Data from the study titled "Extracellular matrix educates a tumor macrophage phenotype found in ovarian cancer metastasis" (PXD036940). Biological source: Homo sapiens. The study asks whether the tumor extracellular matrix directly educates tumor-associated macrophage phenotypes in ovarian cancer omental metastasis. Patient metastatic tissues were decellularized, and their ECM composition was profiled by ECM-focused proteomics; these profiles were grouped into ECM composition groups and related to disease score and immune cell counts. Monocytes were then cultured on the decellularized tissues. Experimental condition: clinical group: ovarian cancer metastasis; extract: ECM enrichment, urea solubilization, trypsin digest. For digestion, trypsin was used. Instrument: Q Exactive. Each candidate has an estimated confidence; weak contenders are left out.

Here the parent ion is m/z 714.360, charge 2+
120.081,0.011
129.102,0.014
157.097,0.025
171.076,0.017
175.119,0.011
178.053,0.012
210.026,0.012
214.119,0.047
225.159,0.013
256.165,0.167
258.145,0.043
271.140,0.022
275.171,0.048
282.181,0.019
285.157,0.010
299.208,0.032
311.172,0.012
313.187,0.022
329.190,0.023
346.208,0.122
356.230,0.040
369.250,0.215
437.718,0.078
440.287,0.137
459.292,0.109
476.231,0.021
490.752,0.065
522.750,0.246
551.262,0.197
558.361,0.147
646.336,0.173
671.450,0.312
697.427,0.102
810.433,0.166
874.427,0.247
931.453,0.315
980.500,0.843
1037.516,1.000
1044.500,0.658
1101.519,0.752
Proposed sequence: GVGLGP(+15.99)GPMGLM(+15.99)GPR 75% or GVGLGP(+15.99)GPMGLMGP(+15.99)R 15%
Same sequence; the site is what is uncertain.
Measured neutral mass: 1426.705 Da
Fragment annotation (best match):
a2	129.102
b2	157.097
internal-GP(+15.99)	171.076
y1	175.119
b3	214.119
y3	329.190
y8^2	437.718
y4	476.231
y10-CH4SO^2	490.752
y10^2	522.750
y11^2	551.262
y6	646.336
y8-CH4SO	810.433
y8	874.427
y9	931.453
y10-CH4SO	980.500
y11-CH4SO	1037.516
y10	1044.500
y11	1101.519